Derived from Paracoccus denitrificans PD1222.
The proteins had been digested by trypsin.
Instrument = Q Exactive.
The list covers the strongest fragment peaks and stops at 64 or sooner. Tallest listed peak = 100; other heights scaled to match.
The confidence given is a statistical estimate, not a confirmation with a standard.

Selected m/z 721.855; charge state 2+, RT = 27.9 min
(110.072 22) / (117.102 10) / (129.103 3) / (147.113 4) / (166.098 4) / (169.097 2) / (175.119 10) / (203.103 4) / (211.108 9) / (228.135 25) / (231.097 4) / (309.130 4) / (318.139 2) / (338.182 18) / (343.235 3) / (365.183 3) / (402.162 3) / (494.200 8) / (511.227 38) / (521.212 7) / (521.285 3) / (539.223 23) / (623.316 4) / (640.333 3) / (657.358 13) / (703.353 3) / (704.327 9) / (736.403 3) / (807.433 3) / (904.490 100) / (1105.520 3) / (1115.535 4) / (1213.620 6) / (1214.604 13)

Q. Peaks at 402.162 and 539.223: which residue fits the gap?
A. Spacing 137.061 -> histidine (H), residue mass 137.059.

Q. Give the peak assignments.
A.
y1+: 175.119
y2+: 338.182
y5+: 623.316
y6+: 736.403
y7+: 807.433
y8+: 904.490
b2+: 231.097
b4+: 402.162
b5+: 539.223
b11+: 1105.520
b5-H2O+: 521.212
a2+: 203.103
a5+: 511.227
internal PA: 169.097
internal NGH: 309.130
immonium H: 110.072

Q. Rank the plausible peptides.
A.
#1 TENGHPALGVEYR (high)

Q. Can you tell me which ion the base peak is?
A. m/z 904.490 is identified as y8+, representing the last 8 residues (PALGVEYR), charge 1+.

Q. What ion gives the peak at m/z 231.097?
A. It is b2+ at m/z 231.097: the first 2 residues (TE), charge 1+.